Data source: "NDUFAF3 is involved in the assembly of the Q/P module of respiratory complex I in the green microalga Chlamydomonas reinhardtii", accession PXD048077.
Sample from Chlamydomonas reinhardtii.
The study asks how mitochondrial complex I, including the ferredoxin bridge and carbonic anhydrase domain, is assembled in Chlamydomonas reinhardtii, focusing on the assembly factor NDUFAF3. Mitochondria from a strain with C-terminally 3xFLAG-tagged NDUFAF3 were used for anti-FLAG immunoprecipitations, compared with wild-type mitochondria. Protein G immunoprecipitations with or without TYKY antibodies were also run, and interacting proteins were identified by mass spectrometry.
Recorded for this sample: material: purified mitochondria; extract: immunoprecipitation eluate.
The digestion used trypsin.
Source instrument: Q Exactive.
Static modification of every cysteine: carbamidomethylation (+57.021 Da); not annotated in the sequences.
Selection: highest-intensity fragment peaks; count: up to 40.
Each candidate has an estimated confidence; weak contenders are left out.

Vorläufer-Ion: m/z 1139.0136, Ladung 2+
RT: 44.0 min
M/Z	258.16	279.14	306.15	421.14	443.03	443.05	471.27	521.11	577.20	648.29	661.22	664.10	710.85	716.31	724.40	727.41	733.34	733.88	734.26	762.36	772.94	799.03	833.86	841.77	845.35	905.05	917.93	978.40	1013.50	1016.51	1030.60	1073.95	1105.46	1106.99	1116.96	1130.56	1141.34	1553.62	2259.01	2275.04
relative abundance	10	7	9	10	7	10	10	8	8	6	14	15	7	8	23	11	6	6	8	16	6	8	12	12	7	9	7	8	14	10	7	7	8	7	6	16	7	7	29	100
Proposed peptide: VGFEWNEDGAGTN(deam)SSPGVQPAR picked at isotope +1
Conf.: 0.55
Peak labels: 471.27 -> y4+; 716.31 -> b6-NH3+; 724.40 -> y7+; 733.34 -> b6+; 845.35 -> b7-NH3+; 1013.50 -> y10+; 1105.46 -> b10+